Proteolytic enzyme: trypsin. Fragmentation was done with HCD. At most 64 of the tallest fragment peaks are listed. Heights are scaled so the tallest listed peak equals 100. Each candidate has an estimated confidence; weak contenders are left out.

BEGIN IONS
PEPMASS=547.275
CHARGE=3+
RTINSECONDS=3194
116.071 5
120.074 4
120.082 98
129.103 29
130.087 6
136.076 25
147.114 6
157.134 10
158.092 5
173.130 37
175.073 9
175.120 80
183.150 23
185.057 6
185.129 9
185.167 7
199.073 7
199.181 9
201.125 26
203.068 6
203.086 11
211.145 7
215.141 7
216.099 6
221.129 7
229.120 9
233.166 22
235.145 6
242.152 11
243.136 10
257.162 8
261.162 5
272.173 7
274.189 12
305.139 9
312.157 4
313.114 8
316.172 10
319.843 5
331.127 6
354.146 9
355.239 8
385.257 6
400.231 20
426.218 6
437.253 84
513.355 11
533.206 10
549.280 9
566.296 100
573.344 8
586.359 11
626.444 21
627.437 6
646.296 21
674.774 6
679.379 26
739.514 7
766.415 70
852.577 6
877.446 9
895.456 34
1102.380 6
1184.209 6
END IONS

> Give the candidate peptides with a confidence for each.
DSQMALVESLEYVR
Confidence in the match: high
Not ruled out: none close

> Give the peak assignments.
immonium Y (136.076) | internal-AL-28 (157.134) | y1-17 (158.092) | internal-SL-28 (173.130) | a2 (175.073) | y1 (175.120) | b2-18 (185.057) | internal-AL (185.129) | internal-SL (201.125) | b2 (203.068) | internal-MA (203.086) | internal-LE-28 (215.141) | internal-SQ (216.099) | internal-VE (229.120) | internal-LE (243.136) | y2-17 (257.162) | y2 (274.189) | b3-18 (313.114) | internal-MAL (316.172) | b3 (331.127) | y3 (437.253) | b5 (533.206) | y4 (566.296) | b6 (646.296) | y5 (679.379) | y6 (766.415) | y7-18 (877.446) | y7 (895.456)

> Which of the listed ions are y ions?
y1, y2, y3, y4, y5, y6 and y7.

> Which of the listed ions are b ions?
b2, b3, b5 and b6.

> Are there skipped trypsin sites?
No.

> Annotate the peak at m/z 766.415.
The signal at m/z 766.415 corresponds to y6, namely the last 6 residues (SLEYVR), charge 1+.